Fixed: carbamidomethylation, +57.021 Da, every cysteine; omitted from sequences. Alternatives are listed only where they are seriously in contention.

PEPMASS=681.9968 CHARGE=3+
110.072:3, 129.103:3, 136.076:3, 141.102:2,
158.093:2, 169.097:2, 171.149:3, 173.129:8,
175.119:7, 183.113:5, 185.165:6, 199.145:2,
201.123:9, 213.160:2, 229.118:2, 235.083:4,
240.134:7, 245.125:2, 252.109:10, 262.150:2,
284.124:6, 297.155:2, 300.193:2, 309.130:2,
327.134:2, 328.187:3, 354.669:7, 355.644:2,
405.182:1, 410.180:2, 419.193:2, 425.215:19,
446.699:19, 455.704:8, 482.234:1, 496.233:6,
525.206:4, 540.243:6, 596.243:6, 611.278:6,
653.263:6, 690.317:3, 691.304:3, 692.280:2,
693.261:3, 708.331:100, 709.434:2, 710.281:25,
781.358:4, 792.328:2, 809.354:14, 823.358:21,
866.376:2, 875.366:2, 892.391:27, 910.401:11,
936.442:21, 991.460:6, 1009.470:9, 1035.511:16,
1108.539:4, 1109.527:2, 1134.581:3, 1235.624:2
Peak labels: y1 +R at 175.119, y2 +S at 262.150, y3 +Y at 425.215, y4 +D at 540.243, y5 +A at 611.278, y6 +P at 708.331, y6^2 at 354.669, y7 +D at 823.358, y8 +I at 936.442, y9 +V at 1035.511, y10 +V at 1134.581, y11 +T at 1235.624, b2 +NH at 252.109, b3 +G at 309.130, b4 +T at 410.180, b5 +D at 525.206, b6 +A at 596.243, b7 +G at 653.263, b7^2 at 327.134, b8 +G at 710.281, b8^2 at 355.644, b9 +V at 809.354, b9^2 at 405.182, b10 +T at 910.401, b10^2 at 455.704, b11 +V at 1009.470, b12 +V at 1108.539, y1-NH3 at 158.093, y2-NH3 at 245.125, y6-H2O at 690.317, y6-NH3 at 691.304, b2-NH3 at 235.083, b8-H2O at 692.280, b8-NH3 at 693.261, b9-NH3 at 792.328, b10-H2O at 892.391, b10-H2O^2 at 446.699, b11-H2O at 991.460, b11-H2O^2 at 496.233, a9 at 781.358, int. PA-CO at 141.102, int. PA at 169.097, int. VV-CO at 171.149, int. VT-CO at 173.129, int. VT-H2O at 183.113, int. VI-CO at 185.165, int. VV at 199.145, int. VT at 201.123, int. VI at 213.160, int. ID at 229.118, int. DPA at 284.124, int. VTV at 300.193, int. VID at 328.187, imm H at 110.072, imm Y at 136.076
Match: NHGTDAGGVTVVIDPADYSR
Certainty: very high, 99%
Formula: C86H134N26O32
Theoretical neutral mass: 2042.9657 Da
Explained intensity: 95%
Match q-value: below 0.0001
Protein match: Bifunctional purine biosynthesis protein PurH (purH, A0ABR4RB19)
Neutral mass: 2042.969 Da

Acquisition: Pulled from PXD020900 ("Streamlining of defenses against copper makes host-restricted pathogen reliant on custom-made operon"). The sample analysed here came from Bordetella bronchiseptica. Sample conditions: material: cells; medium: Stainer-Scholte medium. Digestion enzyme: trypsin. Acquired on Q Exactive.